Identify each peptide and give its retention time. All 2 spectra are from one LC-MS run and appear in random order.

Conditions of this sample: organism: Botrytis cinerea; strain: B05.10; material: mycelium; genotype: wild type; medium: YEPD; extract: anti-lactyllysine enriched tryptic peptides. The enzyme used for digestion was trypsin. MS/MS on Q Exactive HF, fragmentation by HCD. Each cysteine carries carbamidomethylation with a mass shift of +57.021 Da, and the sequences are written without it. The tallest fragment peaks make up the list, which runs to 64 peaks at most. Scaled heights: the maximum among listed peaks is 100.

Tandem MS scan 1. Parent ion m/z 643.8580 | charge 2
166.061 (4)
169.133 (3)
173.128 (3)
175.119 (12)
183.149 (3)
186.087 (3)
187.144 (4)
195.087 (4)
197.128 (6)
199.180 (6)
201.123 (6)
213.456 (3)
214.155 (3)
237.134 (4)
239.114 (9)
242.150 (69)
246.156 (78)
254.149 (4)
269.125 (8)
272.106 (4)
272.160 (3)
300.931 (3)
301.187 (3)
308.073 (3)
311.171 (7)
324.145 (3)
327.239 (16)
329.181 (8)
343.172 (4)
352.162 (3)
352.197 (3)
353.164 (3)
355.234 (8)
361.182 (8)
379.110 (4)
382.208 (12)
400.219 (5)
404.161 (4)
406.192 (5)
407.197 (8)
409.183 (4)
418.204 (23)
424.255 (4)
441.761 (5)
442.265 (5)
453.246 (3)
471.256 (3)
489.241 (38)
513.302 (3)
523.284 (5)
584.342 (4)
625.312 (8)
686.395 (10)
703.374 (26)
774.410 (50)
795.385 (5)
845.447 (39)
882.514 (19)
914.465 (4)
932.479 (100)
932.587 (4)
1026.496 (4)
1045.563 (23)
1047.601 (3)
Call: AGIISAAK[hydroxyisobutyryl]AGDAR
Match probability: 0.90
Also possible: -
Peak identities: IS-CO internal at 173.13 | y1 at 175.12 | IS internal at 201.12 | a3 at 214.16 | b3 at 242.15 | y2 at 246.16 | ISA-H2O internal at 254.15 | ISA internal at 272.16 | a4 at 327.24 | y3-H2O at 343.17 | b4 at 355.23 | y3 at 361.18 | y4 at 418.20 | b5-H2O at 424.26 | b5 at 442.27 | y5 at 489.24 | b6 at 513.30 | y10 2+ at 523.28 | b7 at 584.34 | y6 at 703.37 | y7 at 774.41 | y8 at 845.45 | y9-H2O at 914.47 | y9 at 932.48 | y10 at 1045.56
Eluted at 34.7 min

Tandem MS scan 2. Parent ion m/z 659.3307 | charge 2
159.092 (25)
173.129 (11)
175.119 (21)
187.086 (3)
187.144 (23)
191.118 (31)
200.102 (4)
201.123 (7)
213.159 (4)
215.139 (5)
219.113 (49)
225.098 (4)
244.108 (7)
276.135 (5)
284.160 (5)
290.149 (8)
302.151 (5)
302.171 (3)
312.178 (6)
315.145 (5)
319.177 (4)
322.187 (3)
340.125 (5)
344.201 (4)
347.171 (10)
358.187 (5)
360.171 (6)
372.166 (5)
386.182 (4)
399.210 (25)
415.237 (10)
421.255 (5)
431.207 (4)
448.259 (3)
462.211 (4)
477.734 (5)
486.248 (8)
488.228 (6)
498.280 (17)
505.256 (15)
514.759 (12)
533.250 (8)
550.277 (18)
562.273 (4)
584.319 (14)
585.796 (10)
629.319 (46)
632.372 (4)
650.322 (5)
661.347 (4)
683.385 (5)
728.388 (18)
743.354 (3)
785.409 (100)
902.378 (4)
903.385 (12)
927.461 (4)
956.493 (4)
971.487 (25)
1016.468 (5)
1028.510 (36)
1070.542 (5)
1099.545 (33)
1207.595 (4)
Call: FAAGWGVMVSHR
Match probability: 0.99
Also possible: -
Peak identities: W immonium at 159.09 | y1 at 175.12 | a2 at 191.12 | AAG internal at 200.10 | b2 at 219.11 | SH internal at 225.10 | GW internal at 244.11 | b3 at 290.15 | y2 at 312.18 | AGW internal at 315.15 | a4 at 319.18 | b4 at 347.17 | AGWG internal at 372.17 | AAGW internal at 386.18 | y3 at 399.21 | y8-NH3 2+ at 477.73 | y8 2+ at 486.25 | y4 at 498.28 | a5 at 505.26 | y9 2+ at 514.76 | b5 at 533.25 | y10 2+ at 550.28 | y11 2+ at 585.80 | y5 at 629.32 | p-H2O 2+ at 650.32 | y6 at 728.39 | y7 at 785.41 | y8 at 971.49 | y9 at 1028.51 | y10 at 1099.55
Eluted at 46.6 min